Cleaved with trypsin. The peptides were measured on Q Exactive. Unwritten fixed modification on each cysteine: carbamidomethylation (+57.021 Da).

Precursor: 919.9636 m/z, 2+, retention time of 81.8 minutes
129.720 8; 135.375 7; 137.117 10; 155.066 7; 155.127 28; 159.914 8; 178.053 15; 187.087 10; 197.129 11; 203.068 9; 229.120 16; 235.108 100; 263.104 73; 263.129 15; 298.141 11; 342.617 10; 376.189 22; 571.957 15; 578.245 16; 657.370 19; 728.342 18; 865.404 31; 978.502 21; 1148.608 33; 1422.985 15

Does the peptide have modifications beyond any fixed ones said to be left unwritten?
Yes, the following: a heavy SILAC label on K16.

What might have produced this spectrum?
DFIDSLGLLHEQNMAK[+8.0142] 0.99

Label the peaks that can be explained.
y1 (155.127), y6 (728.342), y7 (865.404), y8 (978.502), y10 (1148.608), b2 (263.104), b3 (376.189), b5 (578.245), y1-H2O (137.117), a2 (235.108), internal DS (203.068), internal ID (229.120)

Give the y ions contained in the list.
y1, y6, y7, y8 and y10.

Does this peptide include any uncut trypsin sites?
Missed cleavages: none.

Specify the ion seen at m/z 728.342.
m/z 728.342: y6, the last 6 residues (EQNMAK), charge 1+.

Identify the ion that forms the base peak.
m/z 235.108: a2, the first 2 residues (DF), charge 1+, minus CO.